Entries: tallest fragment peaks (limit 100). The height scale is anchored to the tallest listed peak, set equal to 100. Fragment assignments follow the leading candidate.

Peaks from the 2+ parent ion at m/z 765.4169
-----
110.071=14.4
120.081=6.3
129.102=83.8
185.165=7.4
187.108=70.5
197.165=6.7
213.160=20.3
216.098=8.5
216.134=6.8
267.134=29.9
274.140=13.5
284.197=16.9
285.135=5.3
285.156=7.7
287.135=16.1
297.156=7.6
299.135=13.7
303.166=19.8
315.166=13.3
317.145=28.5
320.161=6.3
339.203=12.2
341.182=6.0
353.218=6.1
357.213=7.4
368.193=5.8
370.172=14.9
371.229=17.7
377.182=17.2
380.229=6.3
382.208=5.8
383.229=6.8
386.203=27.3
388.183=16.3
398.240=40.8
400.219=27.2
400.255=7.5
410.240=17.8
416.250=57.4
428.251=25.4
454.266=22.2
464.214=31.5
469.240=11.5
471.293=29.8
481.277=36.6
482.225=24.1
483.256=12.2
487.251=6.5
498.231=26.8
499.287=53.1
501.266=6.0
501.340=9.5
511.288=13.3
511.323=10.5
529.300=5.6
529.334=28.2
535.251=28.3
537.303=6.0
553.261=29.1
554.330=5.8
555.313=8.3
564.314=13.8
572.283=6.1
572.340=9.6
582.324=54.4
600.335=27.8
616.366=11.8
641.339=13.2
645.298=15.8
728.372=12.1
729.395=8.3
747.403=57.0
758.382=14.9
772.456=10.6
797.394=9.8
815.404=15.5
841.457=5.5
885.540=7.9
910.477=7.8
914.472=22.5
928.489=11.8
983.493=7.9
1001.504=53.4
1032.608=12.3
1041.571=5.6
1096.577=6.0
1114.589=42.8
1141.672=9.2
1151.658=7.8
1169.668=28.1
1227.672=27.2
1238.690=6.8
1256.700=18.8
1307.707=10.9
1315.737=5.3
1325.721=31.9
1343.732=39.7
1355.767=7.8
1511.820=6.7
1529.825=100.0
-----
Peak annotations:
* 187.108 = y2 +PA
* 274.140 = y3 +S
* 498.231 = y5 +HS
* 645.298 = y6 +F
* 758.382 = y7 +L
* 914.472 = y9 +GV
* 1001.504 = y10 +S
* 1114.589 = y11 +L
* 1227.672 = y12 +L
* 1355.767 = y13 +K
* 303.166 = b3 +SSK
* 416.250 = b4 +L
* 529.334 = b5 +L
* 616.366 = b6 +S
* 772.456 = b8 +GV
* 885.540 = b9 +L
* 1032.608 = b10 +F
* 1169.668 = b11 +H
* 1256.700 = b12 +S
* 1343.732 = b13 +S
* 983.493 = y10-H2O
* 1096.577 = y11-H2O
* 285.156 = b3-H2O
* 398.240 = b4-H2O
* 511.323 = b5-H2O
* 1151.658 = b11-H2O
* 1238.690 = b12-H2O
* 1325.721 = b13-H2O
* 501.340 = a5
* 1141.672 = a11
* 1315.737 = a13
* 1529.825 = parent
* 357.213 = int LSGV
* 371.229 = int LLSG
* 110.071 = imm H
* 120.081 = imm F
Peptide call: SSKLLSGVLFHSSPA, probability 0.99
Modified residues: none
Molecular formula: C69H112N18O21
Precursor mass error: -3.7 ppm
Matched intensity: 43%
Bonds covered: 11 of 14
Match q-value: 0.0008
Precursor neutral mass: 1528.819 Da
Order not shown by the fragments: G7-V8, P14-A15

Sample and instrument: Organisms in this study: Homo sapiens and Human immunodeficiency virus 1. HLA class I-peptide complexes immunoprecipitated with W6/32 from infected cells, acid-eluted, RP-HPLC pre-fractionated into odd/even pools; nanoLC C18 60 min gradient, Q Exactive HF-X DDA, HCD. Sample conditions: strain: CD4.221-C*12:02; material: B lymphoblastoid cells; treatment: HIV-1 NL4-3 PolV472A infection; genotype: virus Pol V472A mutant; time: 3 days post infection; extract: HLA class I peptides (W6/32 immunoprecipitation); fraction: odd fraction pool. Sample preparation did not include digestion with a protease.